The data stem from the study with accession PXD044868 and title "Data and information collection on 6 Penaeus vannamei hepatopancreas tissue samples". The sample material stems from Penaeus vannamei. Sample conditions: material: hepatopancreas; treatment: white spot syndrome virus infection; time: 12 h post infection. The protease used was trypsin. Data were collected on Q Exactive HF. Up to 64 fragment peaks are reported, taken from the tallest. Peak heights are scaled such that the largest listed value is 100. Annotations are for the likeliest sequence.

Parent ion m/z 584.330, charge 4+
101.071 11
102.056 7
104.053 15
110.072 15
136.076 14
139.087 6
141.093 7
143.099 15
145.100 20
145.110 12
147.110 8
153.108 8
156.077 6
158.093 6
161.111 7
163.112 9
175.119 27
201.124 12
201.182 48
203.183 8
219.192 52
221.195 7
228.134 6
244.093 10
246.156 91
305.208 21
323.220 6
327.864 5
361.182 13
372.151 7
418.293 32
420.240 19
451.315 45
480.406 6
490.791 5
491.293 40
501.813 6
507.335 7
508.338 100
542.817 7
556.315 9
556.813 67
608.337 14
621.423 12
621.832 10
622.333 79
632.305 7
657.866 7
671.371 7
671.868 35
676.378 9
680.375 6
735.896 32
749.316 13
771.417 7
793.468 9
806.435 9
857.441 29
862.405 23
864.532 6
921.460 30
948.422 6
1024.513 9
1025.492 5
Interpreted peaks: y1 +K[+304.2054] at 451.315, y2 +G at 508.338, y3 +L at 621.423, y5 +GD at 793.468, b1 +[+304.2054]-D at 420.240, b3^2+ +K[+304.2054]E at 491.293, b4^2+ +M at 556.813, b5^2+ +M at 622.333, b6^2+ +V at 671.868, b7^2+ +Q at 735.896, b8^2+ +A at 771.417, b10^2+ +GD at 857.441, y2-NH3^2+ at 246.156, VQ internal at 228.134, AGD internal at 244.093, QAGD internal at 372.151, imm. Q at 101.071, imm. E at 102.056, imm. M at 104.053
Potential peptides:
* [+304.2054]-DK[+304.2054]EMMVQAGDLGK[+304.2054] | confident, 99%
Chemical formula: C79[13C]21H172N25[15N]3O30S2
Matched intensity: 52%
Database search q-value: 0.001